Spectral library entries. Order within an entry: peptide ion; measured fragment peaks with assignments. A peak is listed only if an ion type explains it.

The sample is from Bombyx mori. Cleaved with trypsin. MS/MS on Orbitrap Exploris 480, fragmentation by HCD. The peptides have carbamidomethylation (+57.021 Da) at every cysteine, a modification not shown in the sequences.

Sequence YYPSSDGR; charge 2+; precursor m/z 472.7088
112.087=574 <imm R-NH3>
136.076=10000 <imm Y>
158.093=1261 <y1-NH3>
175.120=2753 <y1>
185.093=607 <int. PS>
232.141=2251 <y2>
299.140=4658 <a2>
309.647=3218 <y6 2+>
434.201=953 <y4>
521.233=2690 <y5>
618.286=8331 <y6>
Confidence in the match: almost certain

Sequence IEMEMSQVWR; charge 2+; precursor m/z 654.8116
158.093=587 <y1-NH3>
159.092=667 <imm W>
175.120=4402 <y1>
215.140=7249 <a2>
233.096=1618 <int. EM-CO>
243.081=530 <int. EM-H2O>
243.135=7573 <b2>
261.091=2242 <int. EM>
344.172=687 <y2-NH3>
361.200=1592 <y2>
374.175=711 <b3>
460.268=965 <y3>
588.327=1136 <y4>
675.360=4536 <y5>
806.400=6067 <y6>
917.435=559 <y7-H2O>
935.444=5600 <y7>
1066.484=10000 <y8>
1177.523=748 <y9-H2O>
1195.527=3122 <y9>
Confidence in the match: almost certain

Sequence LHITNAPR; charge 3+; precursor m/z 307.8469
110.071=1963 <imm H>
112.087=398 <imm R-NH3>
136.590=1118 <y2 2+>
158.093=676 <y1-NH3>
175.119=6479 <y1>
223.155=1248 <a2>
251.151=5757 <b2>
254.162=440 <y2-H2O>
255.145=1189 <y2-NH3>
272.172=10000 <y2>
343.210=1515 <y3>
364.235=1879 <b3>
440.226=950 <y4-NH3>
447.273=987 <b4-H2O>
457.252=406 <y4>
465.283=633 <b4>
541.273=379 <y5-NH3>
561.316=450 <b5-H2O>
579.327=572 <b5>
Confidence in the match: almost certain